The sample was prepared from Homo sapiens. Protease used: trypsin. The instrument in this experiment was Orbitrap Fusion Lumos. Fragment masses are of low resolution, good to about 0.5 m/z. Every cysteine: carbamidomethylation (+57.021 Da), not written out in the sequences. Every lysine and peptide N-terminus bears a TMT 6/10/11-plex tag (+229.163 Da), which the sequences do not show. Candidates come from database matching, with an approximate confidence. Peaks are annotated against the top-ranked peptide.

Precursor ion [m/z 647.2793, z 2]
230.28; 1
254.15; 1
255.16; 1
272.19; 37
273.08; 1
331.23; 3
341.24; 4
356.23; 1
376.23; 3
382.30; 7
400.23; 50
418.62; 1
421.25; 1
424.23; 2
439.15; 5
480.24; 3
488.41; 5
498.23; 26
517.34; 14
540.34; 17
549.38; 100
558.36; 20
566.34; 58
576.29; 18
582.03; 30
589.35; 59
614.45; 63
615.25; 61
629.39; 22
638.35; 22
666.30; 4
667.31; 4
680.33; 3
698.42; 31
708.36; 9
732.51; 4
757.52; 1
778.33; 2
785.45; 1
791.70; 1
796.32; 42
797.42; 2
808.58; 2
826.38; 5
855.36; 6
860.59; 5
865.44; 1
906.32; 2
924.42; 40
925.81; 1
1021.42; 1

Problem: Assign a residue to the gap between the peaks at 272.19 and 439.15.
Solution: The gap equals 166.96 and corresponds to serine (S) with phosphorylation, which has a residue mass of 167.00.

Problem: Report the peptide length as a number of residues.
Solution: 8 residues long.

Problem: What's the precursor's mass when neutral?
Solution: Applying (m/z − 1.00728) × 2 yields 1292.544 Da.

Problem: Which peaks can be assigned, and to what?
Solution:
y2 +PR: 272.19
y3 +S[+79.9663]: 439.15
y6 +PIM[+15.9949]: 796.32
b1 +T: 331.23
b2 +S[+79.9663]: 498.23
b4 +PI: 708.36
b5 +M[+15.9949]: 855.36
y3-H3PO4: 341.24
y4-H3PO4: 488.41
y6-H3PO4: 698.42
y6-H2O: 778.33
y7-H3PO4: 865.44
b2-H3PO4: 400.23
b2-H2O: 480.24
b5-H3PO4: 757.52
b6-H3PO4: 924.42
b7-H3PO4: 1021.42
a4: 680.33
p-H2O^2: 638.35
y6 isotope: 797.42

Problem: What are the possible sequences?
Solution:
* TS[+79.9663]PIM[+15.9949]S[+79.9663]PR, secure, 98%